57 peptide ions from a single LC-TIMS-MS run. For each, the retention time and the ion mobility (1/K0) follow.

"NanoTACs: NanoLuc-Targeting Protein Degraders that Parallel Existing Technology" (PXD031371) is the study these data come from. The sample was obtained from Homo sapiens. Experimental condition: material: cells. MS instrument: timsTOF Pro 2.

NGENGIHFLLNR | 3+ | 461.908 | 67.4 min | 0.776
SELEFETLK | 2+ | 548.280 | 68.3 min | 0.848
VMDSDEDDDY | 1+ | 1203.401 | 51.8 min | 1.523
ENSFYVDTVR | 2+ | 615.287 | 59.9 min | 0.888
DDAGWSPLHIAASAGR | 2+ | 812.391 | 80.7 min | 1.020
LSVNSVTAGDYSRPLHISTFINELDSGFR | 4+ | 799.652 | 105.4 min | 0.880
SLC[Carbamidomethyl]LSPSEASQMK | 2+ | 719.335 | 61.3 min | 0.960
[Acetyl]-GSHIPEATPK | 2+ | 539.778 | 12.2 min | 0.850
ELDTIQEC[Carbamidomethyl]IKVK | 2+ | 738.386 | 65.4 min | 0.971
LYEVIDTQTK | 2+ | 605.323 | 76.1 min | 0.900
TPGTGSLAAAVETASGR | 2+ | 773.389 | 73.0 min | 0.992
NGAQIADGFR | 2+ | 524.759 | 48.1 min | 0.790
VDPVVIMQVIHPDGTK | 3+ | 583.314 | 90.9 min | 0.858
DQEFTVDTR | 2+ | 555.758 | 49.0 min | 0.841
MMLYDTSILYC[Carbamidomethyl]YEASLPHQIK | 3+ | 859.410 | 104.3 min | 1.032
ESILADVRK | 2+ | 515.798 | 50.0 min | 0.843
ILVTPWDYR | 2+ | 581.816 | 86.3 min | 0.883
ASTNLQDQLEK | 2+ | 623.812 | 46.2 min | 0.900
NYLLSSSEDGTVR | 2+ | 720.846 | 59.4 min | 0.961
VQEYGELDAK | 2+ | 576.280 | 44.0 min | 0.876
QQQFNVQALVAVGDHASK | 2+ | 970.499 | 81.1 min | 1.115
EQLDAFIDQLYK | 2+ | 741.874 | 100.5 min | 0.985
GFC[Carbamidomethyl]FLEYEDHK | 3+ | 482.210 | 74.4 min | 0.754
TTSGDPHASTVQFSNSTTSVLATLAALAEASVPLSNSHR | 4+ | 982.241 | 114.6 min | 1.086
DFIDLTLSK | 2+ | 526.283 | 90.7 min | 0.833
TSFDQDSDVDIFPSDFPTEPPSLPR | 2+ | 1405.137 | 105.4 min | 1.344
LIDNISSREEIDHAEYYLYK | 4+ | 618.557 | 84.1 min | 0.879
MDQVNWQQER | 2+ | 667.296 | 50.9 min | 0.920
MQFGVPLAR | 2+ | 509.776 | 74.2 min | 0.836
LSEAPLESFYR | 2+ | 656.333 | 80.3 min | 0.926
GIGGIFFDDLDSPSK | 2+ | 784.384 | 98.5 min | 0.995
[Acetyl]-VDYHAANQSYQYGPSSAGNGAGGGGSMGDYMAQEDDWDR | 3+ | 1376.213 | 92.9 min | 1.136
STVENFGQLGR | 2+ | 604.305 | 57.3 min | 0.875
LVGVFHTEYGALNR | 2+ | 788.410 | 70.7 min | 1.018
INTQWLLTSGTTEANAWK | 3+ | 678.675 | 96.1 min | 0.928
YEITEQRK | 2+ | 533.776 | 13.6 min | 0.825
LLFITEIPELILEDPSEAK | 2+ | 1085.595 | 117.1 min | 1.256
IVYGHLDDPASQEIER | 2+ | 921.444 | 64.6 min | 1.099
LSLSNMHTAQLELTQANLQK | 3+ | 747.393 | 83.1 min | 0.903
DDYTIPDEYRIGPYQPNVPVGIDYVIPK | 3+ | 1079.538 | 105.9 min | 1.027
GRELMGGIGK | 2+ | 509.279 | 39.1 min | 0.824
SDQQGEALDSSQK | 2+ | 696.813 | 14.3 min | 0.916
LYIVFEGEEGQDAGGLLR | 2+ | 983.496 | 98.8 min | 1.136
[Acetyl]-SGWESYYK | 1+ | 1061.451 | 77.2 min | 1.443
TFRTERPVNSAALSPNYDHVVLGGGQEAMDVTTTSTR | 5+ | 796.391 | 81.2 min | 1.030
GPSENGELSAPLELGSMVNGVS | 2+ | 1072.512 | 103.6 min | 1.167
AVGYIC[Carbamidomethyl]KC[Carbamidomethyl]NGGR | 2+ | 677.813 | 35.9 min | 0.933
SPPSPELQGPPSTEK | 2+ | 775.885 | 49.7 min | 0.968
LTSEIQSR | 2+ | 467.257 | 33.1 min | 0.788
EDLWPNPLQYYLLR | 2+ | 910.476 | 112.1 min | 1.099
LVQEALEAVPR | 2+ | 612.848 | 71.0 min | 0.892
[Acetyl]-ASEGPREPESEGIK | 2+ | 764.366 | 45.0 min | 0.971
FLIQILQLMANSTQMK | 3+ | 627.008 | 116.1 min | 0.888
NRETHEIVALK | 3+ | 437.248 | 36.1 min | 0.771
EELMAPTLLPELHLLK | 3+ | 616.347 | 104.5 min | 0.911
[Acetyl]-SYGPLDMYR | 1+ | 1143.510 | 89.6 min | 1.512
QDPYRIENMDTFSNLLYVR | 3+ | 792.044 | 101.0 min | 0.924